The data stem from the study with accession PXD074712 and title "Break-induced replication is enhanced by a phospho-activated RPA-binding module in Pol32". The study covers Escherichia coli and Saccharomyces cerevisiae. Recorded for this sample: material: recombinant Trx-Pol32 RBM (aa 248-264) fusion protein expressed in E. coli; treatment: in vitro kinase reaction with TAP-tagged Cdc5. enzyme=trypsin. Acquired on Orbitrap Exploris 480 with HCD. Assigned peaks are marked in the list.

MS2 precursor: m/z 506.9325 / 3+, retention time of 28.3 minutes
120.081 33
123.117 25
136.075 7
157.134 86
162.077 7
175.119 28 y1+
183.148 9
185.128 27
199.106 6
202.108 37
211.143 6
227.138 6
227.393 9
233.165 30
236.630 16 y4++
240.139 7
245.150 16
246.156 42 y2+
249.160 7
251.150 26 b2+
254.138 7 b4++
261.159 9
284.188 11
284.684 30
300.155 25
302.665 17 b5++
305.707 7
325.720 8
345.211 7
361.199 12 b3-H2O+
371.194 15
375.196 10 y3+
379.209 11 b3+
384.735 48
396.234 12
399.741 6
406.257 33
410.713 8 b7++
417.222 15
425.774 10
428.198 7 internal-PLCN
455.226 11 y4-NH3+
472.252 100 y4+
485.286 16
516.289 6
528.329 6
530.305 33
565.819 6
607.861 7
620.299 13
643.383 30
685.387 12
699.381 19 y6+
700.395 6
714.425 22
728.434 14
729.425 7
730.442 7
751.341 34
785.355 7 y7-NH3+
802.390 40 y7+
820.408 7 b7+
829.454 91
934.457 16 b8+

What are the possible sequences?
HLQQPLCNIPEAR (99%)

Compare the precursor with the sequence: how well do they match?
By calculation the m/z is 506.9330, which means an error of -1.1 ppm.